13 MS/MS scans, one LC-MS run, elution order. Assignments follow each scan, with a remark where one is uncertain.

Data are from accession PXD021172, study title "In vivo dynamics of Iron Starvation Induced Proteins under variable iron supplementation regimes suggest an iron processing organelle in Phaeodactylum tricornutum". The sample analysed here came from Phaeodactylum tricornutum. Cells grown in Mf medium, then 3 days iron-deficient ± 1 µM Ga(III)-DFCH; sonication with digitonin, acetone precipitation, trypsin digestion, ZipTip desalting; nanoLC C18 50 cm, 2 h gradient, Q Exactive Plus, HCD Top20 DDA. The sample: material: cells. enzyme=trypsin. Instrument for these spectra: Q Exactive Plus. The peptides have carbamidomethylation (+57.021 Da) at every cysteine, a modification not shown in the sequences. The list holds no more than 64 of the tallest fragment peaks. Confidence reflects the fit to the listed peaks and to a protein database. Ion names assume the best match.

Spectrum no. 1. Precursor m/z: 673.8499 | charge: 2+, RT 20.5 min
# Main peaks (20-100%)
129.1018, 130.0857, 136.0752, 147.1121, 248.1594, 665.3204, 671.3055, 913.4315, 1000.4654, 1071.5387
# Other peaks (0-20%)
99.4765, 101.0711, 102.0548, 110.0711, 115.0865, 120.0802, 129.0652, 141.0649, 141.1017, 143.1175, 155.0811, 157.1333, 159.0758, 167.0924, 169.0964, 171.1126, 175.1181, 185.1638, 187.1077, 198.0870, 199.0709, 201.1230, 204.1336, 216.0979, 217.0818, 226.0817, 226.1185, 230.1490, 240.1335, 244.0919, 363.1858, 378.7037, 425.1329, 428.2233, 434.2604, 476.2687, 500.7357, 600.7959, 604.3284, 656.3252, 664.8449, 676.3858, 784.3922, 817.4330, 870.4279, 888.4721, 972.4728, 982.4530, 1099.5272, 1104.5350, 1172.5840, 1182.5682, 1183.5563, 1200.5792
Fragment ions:
mz,ion
101.0711,imm(Q)
102.0548,imm(E)
129.1018,a2
130.0857,y1-17
147.1121,y1
169.0964,int(SV-18)
187.1077,int(SV)
199.0709,int(ES-18)
201.1230,int(VT)
216.0979,int(DQ-28)
217.0818,int(ES)
230.1490,y2-18
244.0919,int(DQ)
248.1594,y2
428.2233,b4
434.2604,y4
500.7357,b9^2+
600.7959,b11^2+
664.8449,precursor-18^2+
671.3055,b6
676.3858,y6
784.3922,b7
913.4315,b8
972.4728,a9
982.4530,b9-18
1000.4654,b9
1071.5387,a10
1099.5272,b10
1172.5840,y10-18
1182.5682,b11-18
1183.5563,b11-17
1200.5792,b11
Assignment: GVRDQDLESVTK, 0.99

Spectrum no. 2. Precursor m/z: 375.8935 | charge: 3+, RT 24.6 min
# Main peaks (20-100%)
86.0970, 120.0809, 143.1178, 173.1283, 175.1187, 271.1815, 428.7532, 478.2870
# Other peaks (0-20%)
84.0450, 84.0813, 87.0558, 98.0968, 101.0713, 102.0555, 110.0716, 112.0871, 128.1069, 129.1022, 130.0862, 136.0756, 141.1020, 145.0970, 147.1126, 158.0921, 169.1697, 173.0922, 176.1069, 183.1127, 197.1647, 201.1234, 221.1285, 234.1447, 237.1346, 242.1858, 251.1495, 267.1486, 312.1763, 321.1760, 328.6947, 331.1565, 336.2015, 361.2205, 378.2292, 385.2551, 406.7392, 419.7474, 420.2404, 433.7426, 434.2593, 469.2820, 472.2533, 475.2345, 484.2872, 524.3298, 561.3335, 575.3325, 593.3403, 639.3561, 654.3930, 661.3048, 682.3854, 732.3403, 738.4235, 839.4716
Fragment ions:
mz,ion
84.0813,imm(K-17)
86.0970,imm(L/I)
110.0716,imm(H)
129.1022,y1-18
130.0862,y1-17
147.1126,y1
234.1447,y2
321.1760,y3
336.2015,b3
434.2593,y4
575.3325,b6-18
593.3403,b6
Assignment: VVHLSGVISSK, 0.90

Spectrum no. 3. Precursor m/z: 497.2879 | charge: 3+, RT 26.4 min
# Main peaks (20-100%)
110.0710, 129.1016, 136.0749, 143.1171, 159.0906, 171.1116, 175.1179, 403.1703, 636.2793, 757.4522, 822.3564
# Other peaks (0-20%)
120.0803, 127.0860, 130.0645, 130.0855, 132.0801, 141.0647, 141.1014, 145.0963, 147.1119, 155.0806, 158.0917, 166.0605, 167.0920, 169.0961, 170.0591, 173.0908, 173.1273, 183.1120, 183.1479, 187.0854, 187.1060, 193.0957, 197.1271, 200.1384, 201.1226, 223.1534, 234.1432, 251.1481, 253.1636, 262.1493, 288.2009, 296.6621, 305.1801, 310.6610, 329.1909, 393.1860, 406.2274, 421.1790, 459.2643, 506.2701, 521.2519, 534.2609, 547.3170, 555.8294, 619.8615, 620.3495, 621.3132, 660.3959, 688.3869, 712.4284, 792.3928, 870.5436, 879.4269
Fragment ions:
mz,ion
110.0710,imm(H)
158.0917,y1-17
175.1179,y1
183.1120,b2-17
200.1384,b2
288.2009,y2
310.6610,b6^2+
547.3170,y5
660.3959,y6
757.4522,y7
870.5436,y8
Assignment: KAPEGHLPLTSALR, 0.99

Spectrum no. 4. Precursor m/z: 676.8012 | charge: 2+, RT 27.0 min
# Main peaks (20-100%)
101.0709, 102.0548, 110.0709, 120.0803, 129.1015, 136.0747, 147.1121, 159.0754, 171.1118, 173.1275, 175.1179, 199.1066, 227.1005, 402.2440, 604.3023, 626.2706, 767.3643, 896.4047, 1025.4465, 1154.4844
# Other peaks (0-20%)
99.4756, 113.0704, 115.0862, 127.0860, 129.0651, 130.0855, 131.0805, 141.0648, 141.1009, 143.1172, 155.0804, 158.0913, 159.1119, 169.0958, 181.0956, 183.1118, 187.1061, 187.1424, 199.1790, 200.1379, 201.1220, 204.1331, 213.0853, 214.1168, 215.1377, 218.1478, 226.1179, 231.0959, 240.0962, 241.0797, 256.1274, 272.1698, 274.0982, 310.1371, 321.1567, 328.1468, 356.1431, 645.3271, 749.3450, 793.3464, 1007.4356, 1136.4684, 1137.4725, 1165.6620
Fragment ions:
mz,ion
102.0548,imm(E)
136.0747,imm(Y)
158.0913,y1-17
171.1118,a2
175.1179,y1
181.0956,b2-18
199.1066,b2
227.1005,int(PE)
310.1371,b3-18
328.1468,b3
356.1431,int(PEE)
402.2440,y3
604.3023,y5
626.2706,y10^2+
749.3450,y6-18
767.3643,y6
896.4047,y7
1007.4356,y8-18
1025.4465,y8
1136.4684,y9-18
1137.4725,y9-17
1154.4844,y9
Assignment: TPEEEYSDNLR, 0.99

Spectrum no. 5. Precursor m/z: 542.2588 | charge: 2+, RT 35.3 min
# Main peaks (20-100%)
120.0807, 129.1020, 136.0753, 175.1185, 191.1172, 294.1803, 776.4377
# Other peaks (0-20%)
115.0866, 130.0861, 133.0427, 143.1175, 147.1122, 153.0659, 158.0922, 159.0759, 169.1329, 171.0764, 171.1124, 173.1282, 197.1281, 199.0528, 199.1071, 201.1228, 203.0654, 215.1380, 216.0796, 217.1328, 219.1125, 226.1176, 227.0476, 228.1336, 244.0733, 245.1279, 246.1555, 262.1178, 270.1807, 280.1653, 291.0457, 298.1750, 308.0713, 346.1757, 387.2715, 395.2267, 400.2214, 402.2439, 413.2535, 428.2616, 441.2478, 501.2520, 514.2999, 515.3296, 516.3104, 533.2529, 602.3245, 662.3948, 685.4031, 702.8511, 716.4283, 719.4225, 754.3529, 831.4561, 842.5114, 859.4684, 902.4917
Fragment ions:
mz,ion
120.0807,imm(F)
133.0427,a1
158.0922,y1-17
175.1185,y1
228.1336,int(GVA)
244.0733,b2-64
246.1555,y2
262.1178,int(GGF)
270.1807,int(LGV)
308.0713,b2
402.2439,y4
515.3296,y5
533.2529,precursor-18^2+
662.3948,y6
719.4225,y7
776.4377,y8
Assignment: CM(ox)GGFLGVAR, 0.99
Probable second peptide in the scan: FASDGDKADSIELVR [z=3] - b2 219.1125, y3 387.2715, y4 516.3104, y6 716.4283, y7 831.4561, y8 902.4917

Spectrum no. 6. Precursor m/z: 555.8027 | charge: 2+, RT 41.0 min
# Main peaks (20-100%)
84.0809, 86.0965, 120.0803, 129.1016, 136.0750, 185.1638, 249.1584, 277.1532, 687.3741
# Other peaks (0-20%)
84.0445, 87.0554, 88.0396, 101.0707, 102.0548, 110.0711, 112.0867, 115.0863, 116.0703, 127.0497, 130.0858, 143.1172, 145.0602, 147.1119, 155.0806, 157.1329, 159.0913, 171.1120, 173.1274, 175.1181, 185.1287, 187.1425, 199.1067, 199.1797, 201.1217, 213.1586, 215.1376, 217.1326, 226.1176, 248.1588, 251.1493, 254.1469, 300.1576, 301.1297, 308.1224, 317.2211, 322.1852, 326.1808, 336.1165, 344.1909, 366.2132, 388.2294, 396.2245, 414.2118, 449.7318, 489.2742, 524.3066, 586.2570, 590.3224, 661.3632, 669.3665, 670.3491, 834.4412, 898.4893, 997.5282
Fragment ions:
mz,ion
86.0965,imm(L/I)
112.0867,imm(R-17)
120.0803,imm(F)
136.0750,imm(Y)
171.1120,int(PT-28)
175.1181,y1
199.1067,int(PT)
249.1584,a2
277.1532,b2
344.1909,y7^2+
388.2294,y4
396.2245,a3
489.2742,y5
590.3224,y6
669.3665,y7-18
670.3491,y7-17
687.3741,y7
834.4412,y8
Assignment: LYFPTTAAAR, 0.99

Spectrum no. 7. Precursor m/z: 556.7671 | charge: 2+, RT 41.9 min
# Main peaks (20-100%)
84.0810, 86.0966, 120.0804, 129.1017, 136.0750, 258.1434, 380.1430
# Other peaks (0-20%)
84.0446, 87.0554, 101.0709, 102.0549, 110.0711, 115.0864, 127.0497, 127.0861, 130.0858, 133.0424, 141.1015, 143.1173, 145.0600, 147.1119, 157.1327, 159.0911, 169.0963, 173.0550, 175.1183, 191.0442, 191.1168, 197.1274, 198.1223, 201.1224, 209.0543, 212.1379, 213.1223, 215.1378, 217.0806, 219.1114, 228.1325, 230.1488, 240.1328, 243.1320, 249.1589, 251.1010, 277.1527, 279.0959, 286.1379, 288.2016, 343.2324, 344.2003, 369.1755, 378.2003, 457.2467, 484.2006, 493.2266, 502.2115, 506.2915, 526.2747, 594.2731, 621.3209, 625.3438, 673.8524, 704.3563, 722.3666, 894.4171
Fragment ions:
mz,ion
84.0446,imm(E-18)
84.0810,imm(K-17)
86.0966,imm(L/I)
87.0554,imm(N)
102.0549,imm(E)
120.0804,imm(F)
129.1017,y1-18
130.0858,y1-17
147.1119,y1
191.1168,a2
219.1114,b2
894.4171,y7
Assignment: FADENFELK, 0.85; something else, 0.15

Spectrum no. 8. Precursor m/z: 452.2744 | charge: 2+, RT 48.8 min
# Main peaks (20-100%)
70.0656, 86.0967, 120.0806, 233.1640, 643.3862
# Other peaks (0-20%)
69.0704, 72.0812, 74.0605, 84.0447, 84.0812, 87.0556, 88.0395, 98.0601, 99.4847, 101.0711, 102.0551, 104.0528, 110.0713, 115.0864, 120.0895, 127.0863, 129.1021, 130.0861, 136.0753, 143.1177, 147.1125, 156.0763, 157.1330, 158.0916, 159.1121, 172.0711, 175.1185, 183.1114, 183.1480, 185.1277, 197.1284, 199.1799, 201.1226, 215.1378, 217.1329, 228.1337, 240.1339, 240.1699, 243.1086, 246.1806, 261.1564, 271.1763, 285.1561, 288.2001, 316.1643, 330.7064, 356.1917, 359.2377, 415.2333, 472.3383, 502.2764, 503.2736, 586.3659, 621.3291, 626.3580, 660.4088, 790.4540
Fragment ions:
mz,ion
86.0967,imm(L/I)
87.0556,imm(N)
120.0806,imm(F)
157.1330,int(LA-28)
158.0916,y1-17
172.0711,int(GN)
175.1185,y1
185.1277,int(LA)
228.1337,int(NL)
233.1640,a2
261.1564,b2
271.1763,y2-17
285.1561,int(GNL)
288.2001,y2
356.1917,int(GNLA)
359.2377,y3
586.3659,y5
626.3580,y6-17
643.3862,y6
790.4540,y7
Assignment: LFGNLALR, 0.99

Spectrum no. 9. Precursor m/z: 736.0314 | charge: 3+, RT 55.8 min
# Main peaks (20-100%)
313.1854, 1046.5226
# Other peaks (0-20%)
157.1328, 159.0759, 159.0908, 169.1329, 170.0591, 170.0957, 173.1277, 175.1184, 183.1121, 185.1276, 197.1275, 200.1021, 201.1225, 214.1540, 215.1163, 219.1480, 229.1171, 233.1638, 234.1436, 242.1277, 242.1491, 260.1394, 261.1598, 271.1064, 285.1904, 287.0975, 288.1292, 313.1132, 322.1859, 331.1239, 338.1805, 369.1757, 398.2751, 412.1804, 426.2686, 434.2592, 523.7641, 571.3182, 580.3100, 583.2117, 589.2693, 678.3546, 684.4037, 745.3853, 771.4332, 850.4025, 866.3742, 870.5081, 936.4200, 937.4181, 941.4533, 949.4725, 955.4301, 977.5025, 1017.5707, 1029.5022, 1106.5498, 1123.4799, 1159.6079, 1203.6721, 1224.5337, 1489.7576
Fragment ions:
mz,ion
159.0908,imm(W)
234.1436,y2
260.1394,a2
288.1292,b2
434.2592,y4
571.3182,y5
684.4037,y6
745.3853,y15^2+
771.4332,y7
870.5081,y8
1017.5707,y9
1203.6721,y11
1489.7576,y15
Assignment: WTGGDTVGGGDSVFVSLHSLSK, 0.90

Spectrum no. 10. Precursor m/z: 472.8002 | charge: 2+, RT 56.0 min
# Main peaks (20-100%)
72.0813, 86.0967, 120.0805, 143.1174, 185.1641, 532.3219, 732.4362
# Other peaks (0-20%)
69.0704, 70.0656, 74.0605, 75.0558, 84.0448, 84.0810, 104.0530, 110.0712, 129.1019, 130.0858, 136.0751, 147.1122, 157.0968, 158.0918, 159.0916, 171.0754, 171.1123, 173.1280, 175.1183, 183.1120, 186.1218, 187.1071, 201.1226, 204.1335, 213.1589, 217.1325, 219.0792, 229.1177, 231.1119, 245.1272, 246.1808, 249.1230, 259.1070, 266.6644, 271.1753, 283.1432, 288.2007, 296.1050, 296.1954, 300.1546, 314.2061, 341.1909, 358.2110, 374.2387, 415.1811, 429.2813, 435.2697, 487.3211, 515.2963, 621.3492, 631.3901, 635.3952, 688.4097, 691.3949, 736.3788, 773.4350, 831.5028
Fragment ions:
mz,ion
70.0656,imm(P)
72.0813,imm(V)
74.0605,imm(T)
86.0967,imm(L/I)
120.0805,imm(F)
158.0918,y1-17
173.1280,int(VT-28)
175.1183,y1
183.1120,int(VT-18)
185.1641,a2
201.1226,int(VT)
213.1589,b2
217.1325,int(PF-28)
245.1272,int(PF)
266.6644,y4^2+
271.1753,y2-17
288.2007,y2
296.1954,b3-18
314.2061,b3
358.2110,y6-17^2+
435.2697,y3
515.2963,y4-17
532.3219,y4
631.3901,y5
732.4362,y6
831.5028,y7
Assignment: IVTVPFLR, 0.99

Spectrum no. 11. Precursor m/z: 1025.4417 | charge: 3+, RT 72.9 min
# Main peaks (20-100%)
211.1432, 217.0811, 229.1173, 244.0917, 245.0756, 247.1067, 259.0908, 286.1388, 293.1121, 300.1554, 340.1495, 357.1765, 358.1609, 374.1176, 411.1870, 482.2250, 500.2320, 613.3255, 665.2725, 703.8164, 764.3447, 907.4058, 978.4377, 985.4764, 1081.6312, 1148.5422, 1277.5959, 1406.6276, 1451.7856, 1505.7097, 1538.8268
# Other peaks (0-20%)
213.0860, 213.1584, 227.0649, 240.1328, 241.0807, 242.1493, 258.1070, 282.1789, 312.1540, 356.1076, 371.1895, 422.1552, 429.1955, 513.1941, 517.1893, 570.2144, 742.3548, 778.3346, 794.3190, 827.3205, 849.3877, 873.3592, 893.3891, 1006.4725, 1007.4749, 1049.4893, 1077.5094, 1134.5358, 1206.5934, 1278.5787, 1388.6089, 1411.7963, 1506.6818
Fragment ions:
mz,ion
217.0811,a2
227.0649,b2-18
229.1173,int(DL)
241.0807,int(EE-18)
242.1493,int(AGL)
244.0917,int(DGA)
245.0756,b2
258.1070,int(GAE)
259.0908,int(EE)
286.1388,int(EVG)
293.1121,y2-18
300.1554,int(DLA)
340.1495,b3-18
356.1076,int(DEE-18)
357.1765,int(EVGA)
358.1609,b3
371.1895,int(DLAA)
374.1176,int(DEE)
411.1870,b4-18
422.1552,y3-18
429.1955,b4
482.2250,b5-18
500.2320,b5
613.3255,b6
703.8164,b12^2+
742.3548,b7
778.3346,y7-18
985.4764,b9
1148.5422,b10
1277.5959,b11
1388.6089,b12-18
1406.6276,b12
1505.7097,b13
Assignment: EDLAALEKDYEEVGAETGDGADAGLDEEY, 0.90

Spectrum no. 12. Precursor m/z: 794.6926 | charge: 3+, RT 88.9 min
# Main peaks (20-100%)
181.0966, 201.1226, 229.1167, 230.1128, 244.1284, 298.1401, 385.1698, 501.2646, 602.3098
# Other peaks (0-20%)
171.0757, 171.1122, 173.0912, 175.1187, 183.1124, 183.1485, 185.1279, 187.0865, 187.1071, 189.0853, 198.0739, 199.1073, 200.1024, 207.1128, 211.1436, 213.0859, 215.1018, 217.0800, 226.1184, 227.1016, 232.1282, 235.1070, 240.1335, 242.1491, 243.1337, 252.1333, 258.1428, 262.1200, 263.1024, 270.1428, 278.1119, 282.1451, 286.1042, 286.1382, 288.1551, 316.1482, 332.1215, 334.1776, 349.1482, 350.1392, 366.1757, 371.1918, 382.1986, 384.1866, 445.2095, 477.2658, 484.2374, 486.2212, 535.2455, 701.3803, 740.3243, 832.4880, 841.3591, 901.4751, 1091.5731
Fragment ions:
mz,ion
171.0757,int(TS-18)
171.1122,int(TP-28)
173.0912,int(TA)
181.0966,int(TP-18)
187.1071,int(SV)
189.0853,int(TS)
199.1073,int(TP)
201.1226,a2
207.1128,int(SF-28)
215.1018,y2-17
217.0800,int(TD)
229.1167,b2
232.1282,y2
235.1070,int(SF)
252.1333,int(PTA-18)
263.1024,int(DF)
270.1428,int(PTA)
278.1119,int(NY)
286.1382,y3-17
288.1551,a3
298.1401,b3-18
316.1482,b3
349.1482,int(SFN)
371.1918,int(TPTA)
384.1866,int(PTAN)
445.2095,b4-18
484.2374,y5-17
501.2646,y5
602.3098,y6
701.3803,y7
740.3243,b6
841.3591,b7
Assignment: DISFNYTSTDTSDFSVTPTANV, 0.90

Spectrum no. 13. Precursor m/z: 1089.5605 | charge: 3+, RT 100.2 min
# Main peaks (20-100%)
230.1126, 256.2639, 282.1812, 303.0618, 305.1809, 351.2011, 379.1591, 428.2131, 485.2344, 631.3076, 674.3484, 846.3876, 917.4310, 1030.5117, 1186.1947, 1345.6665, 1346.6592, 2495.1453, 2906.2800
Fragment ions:
mz,ion
282.1812,int(LAP)
305.1809,y3
379.1591,int(SQY)
631.3076,y5
846.3876,y7
917.4310,y8
1030.5117,y9
1345.6665,y12
1346.6592,y12 13C
Assignment: SGISPFYVSFVLAPLASNASEVIASQYYASK, 0.60; something else, 0.40